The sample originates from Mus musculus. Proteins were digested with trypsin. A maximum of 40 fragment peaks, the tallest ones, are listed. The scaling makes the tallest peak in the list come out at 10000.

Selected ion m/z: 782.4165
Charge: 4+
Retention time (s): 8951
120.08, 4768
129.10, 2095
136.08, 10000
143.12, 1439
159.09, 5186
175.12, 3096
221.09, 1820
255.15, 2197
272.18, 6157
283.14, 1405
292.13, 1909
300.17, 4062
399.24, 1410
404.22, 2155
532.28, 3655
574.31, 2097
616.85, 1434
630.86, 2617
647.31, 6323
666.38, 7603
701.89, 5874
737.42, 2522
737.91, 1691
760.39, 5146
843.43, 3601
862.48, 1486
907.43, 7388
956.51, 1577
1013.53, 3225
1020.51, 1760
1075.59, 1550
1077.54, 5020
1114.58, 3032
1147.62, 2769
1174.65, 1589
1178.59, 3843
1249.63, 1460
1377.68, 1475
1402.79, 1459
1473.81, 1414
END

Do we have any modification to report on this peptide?
Yes, modified as follows: oxidation on M23.

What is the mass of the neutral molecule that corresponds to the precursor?
3125.637 Da [(m/z − 1.00728) × 4].

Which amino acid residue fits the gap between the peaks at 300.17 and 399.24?
A residue mass of 99.07, that of valine (V), matches the observed gap of 99.07.

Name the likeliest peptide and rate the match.
WLVVNVAHDLLAAALYGAATGIM[+15.9949]IDQTQR [secure, 99%]

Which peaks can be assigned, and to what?
136.08 = imm(Y); 159.09 = imm(W); 175.12 = y(1); 221.09 = internal YG; 272.18 = a(2); 292.13 = internal YGA; 300.17 = b(2); 399.24 = b(3); 404.22 = y(3); 532.28 = y(4); 574.31 = b(10)++; 630.86 = b(11)++; 647.31 = y(5); 666.38 = b(12)++; 701.89 = b(13)++; 737.42 = b(14)++; 760.39 = y(6); 843.43 = y(7)-CH4SO; 907.43 = y(7); 1013.53 = y(9)-CH4SO; 1020.51 = y(8); 1077.54 = y(9); 1114.58 = y(10)-CH4SO; 1147.62 = b(10); 1178.59 = y(10); 1249.63 = y(11); 1377.68 = y(13); 1402.79 = b(13); 1473.81 = b(14)

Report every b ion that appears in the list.
b2, b3, b10, b11, b12, b13 and b14.